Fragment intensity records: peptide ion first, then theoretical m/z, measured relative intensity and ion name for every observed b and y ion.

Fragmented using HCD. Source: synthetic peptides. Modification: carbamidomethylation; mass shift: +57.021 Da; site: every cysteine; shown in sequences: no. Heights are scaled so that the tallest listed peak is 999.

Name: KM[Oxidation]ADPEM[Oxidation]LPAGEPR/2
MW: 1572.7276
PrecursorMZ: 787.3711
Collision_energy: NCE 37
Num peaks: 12
175.119 159 y1
272.172 999 y2
276.138 95 b2
458.236 60 y4
462.202 266 b4
556.774 62 y10(2+)
626.326 831 y6
739.410 213 y7
886.445 107 y8
1112.541 547 y10
1227.567 75 y11
1298.604 61 y12

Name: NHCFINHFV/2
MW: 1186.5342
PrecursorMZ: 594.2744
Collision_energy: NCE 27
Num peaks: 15
252.109 770 b2
265.155 235 y2
402.214 127 y3
412.140 157 b3
462.201 999 b7(2+)
516.257 124 y4
535.735 578 b8(2+)
537.253 242 y8(2+)
559.208 57 b4
629.341 51 y5
672.292 224 b5
776.409 176 y6
786.335 437 b6
923.394 240 b7
936.440 590 y7

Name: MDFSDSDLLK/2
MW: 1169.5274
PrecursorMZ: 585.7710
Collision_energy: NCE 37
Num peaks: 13
147.113 349 y1
247.075 999 b2
260.197 446 y2
373.281 343 y3
394.143 70 b3
481.175 8 b4
488.308 125 y4
575.340 399 y5
690.367 322 y6
777.399 685 y7
798.261 6 b7
924.467 394 y8
1039.494 320 y9

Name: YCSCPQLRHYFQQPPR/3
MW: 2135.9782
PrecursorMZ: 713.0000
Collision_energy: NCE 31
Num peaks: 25
175.119 66 y1
272.172 20 y2
324.101 264 b2
369.224 163 y3
411.133 41 b3
497.283 51 y4
536.770 16 y8(2+)
571.164 10 b4
601.763 32 b9(2+)
614.820 70 y9(2+)
625.342 71 y5
671.362 66 y10(2+)
683.295 19 b10(2+)
735.392 42 y11(2+)
756.829 10 b11(2+)
772.410 123 y6
783.918 693 y12(2+)
863.933 222 y13(2+)
884.888 10 b13(2+)
907.449 999 y14(2+)
935.473 72 y7
987.465 336 y15(2+)
1065.460 9 b8
1072.532 69 y8
1202.519 10 b9

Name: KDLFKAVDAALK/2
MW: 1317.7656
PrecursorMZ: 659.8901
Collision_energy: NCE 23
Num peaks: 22
147.113 683 y1
244.129 235 b2
260.197 342 y2
331.234 86 y3
357.213 131 b3
402.271 571 y4
504.282 201 b4
517.298 155 y5
530.295 172 b10(2+)
586.837 414 b11(2+)
595.843 999 y11(2+)
616.366 124 y6
632.377 284 b5
687.404 365 y7
802.482 53 b7
815.499 242 y8
917.509 449 b8
962.567 145 y9
1059.583 235 b10
1075.651 138 y10
1172.667 378 b11
1190.678 206 y11

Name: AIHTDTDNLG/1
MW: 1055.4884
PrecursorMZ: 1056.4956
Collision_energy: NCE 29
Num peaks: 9
322.187 999 b3
423.235 478 b4
538.262 610 b5
639.310 195 b6
735.316 63 y7
754.337 616 b7
868.380 729 b8
872.374 951 y8
981.464 907 b9

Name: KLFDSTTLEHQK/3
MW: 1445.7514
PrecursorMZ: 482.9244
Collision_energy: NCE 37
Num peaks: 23
147.113 152 y1
206.619 47 y3(2+)
242.186 115 b2
275.171 406 y2
327.682 84 y5(2+)
378.206 61 y6(2+)
389.255 206 b3
412.230 999 y3
428.730 22 y7(2+)
504.282 377 b4
529.759 18 y9(2+)
541.273 745 y4
591.314 179 b5
603.293 22 y10(2+)
654.357 573 y5
692.361 113 b6
755.405 488 y6
793.409 65 b7
856.452 104 y7
943.484 160 y8
1035.536 15 b9
1058.511 150 y9
1205.580 30 y10

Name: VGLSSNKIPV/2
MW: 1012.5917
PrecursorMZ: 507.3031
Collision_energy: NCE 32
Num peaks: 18
118.086 8 y1
157.097 57 b2
215.139 999 y2
270.181 31 b3
328.223 15 y3
343.695 3 b7(2+)
357.213 18 b4
372.716 2 y7(2+)
448.764 5 b9(2+)
456.318 6 y4
558.288 22 b6
570.361 5 y5
657.393 16 y6
686.383 122 b7
744.425 29 y7
799.467 260 b8
896.520 2 b9
914.531 20 y9

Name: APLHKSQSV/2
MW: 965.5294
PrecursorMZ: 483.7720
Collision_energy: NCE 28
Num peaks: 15
118.086 208 y1
169.097 319 b2
205.118 226 y2
282.181 138 b3
343.185 196 y6(2+)
381.716 77 b7(2+)
399.727 167 y7(2+)
419.240 86 b4
425.233 153 b8(2+)
448.253 999 y8(2+)
547.335 76 b5
548.304 225 y5
685.363 603 y6
762.426 91 b7
798.447 467 y7

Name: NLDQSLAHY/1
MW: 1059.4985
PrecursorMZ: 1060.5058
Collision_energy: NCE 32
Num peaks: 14
228.134 172 b2
319.140 999 y2
343.161 96 b3
390.177 372 y3
471.220 97 b4
503.261 125 y4
558.252 193 b5
590.293 180 y5
671.336 85 b6
718.352 127 y6
742.373 143 b7
833.379 98 y7
879.432 218 b8
946.463 25 y8

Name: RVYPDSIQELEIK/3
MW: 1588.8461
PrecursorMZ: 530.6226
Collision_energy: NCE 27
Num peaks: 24
147.113 73 y1
256.177 11 b2
258.650 11 b4(2+)
260.197 147 y2
316.164 24 b5(2+)
359.680 54 b6(2+)
380.216 82 y6(2+)
389.239 67 y3
416.222 8 b7(2+)
419.240 310 b3
436.758 47 y7(2+)
480.274 8 y8(2+)
502.324 148 y4
544.772 44 b9(2+)
586.314 24 y10(2+)
631.366 366 y5
718.352 999 b6
759.425 919 y6
831.436 249 b7
872.509 66 y7
959.495 61 b8
1074.568 13 y9
1088.537 36 b9
1330.664 9 b11